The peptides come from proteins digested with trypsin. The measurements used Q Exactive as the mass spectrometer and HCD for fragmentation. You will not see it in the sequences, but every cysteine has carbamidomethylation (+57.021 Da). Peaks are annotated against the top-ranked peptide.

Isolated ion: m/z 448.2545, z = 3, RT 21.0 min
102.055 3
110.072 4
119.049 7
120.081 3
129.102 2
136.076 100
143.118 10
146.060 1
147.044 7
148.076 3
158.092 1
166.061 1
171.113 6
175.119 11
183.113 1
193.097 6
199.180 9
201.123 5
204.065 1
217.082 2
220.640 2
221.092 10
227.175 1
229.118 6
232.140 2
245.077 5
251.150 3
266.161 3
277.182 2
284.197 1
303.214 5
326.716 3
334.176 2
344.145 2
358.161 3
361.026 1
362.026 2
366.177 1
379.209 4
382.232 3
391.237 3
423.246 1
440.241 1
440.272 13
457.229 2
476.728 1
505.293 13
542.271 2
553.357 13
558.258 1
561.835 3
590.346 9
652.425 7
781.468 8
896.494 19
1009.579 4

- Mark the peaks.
  Imm-E	102.055
Imm-H	110.072
Imm-Y	136.076
int. GL-CO	143.118
y1-NH3	158.092
int. GL	171.113
y1	175.119
a2	193.097
int. LI-CO	199.180
int. ID-CO	201.123
int. DE-CO	217.082
y3^2+	220.640
b2	221.092
int. LI	227.175
int. ID	229.118
int. DE	245.077
int. IH	251.150
int. HK	266.161
y4^2+	277.182
int. GLI	284.197
y2	303.214
y5^2+	326.716
b3	334.176
int. DEV	344.145
int. IDE	358.161
y6-H2O^2+	382.232
y6^2+	391.237
y3-NH3	423.246
y7-NH3^2+	440.241
y3	440.272
int. IDEV	457.229
y8^2+	505.293
y4	553.357
y9^2+	561.835
y10^2+	590.346
y5	652.425
y6	781.468
y7	896.494
y8	1009.579

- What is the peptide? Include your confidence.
  YGLIDEVIHKR
Match confidence: high, 99%
Other candidates: nothing close

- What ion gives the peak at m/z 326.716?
  The ion observed at m/z 326.716 is y5^2+. It represents the last 5 residues (VIHKR), charge 2+.